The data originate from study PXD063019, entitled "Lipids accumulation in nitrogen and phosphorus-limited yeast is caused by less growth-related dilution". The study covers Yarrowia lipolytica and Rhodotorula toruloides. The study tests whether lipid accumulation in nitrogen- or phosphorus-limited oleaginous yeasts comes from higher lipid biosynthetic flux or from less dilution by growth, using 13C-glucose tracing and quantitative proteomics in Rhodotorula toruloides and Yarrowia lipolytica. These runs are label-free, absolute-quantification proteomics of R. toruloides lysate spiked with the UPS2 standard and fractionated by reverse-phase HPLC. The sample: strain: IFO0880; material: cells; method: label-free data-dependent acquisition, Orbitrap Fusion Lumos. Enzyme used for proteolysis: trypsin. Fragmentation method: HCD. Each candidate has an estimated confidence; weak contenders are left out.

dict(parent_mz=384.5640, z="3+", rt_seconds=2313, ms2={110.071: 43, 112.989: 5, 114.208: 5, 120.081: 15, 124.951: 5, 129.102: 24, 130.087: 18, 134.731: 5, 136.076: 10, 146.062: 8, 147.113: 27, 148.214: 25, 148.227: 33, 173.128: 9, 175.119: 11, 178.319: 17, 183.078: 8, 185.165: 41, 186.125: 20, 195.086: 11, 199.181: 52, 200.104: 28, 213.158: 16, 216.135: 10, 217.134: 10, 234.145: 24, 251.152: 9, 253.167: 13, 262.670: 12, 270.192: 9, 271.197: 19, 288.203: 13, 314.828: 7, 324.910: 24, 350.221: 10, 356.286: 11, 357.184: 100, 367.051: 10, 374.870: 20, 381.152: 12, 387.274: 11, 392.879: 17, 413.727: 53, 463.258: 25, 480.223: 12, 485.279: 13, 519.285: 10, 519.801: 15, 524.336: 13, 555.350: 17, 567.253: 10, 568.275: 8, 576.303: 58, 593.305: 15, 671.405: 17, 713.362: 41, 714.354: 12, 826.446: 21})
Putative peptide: LLVLHGGEVSK (almost certain, 99%)
Chemical formula: C52H90N14O15
Calculated monoisotopic mass: 1150.6710 Da
Intensity explained: 54%
Bond coverage: 8 of 10
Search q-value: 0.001
Peptide ends: one end was not made by the enzyme
Fragment matches:
immonium H	110.071
y1-H2O+	129.102
y1-NH3+	130.087
y1+	147.113
internal LV-CO	185.165
a2+	199.181
internal LV	213.158
y2-H2O+	216.135
y2+	234.145
internal LH	251.152
internal VLH	350.221
y7++	357.184
internal HGGE	381.152
y8++	413.727
y9++	463.258
y5+	519.285
y10++	519.801
y6+	576.303
y7+	713.362
y8+	826.446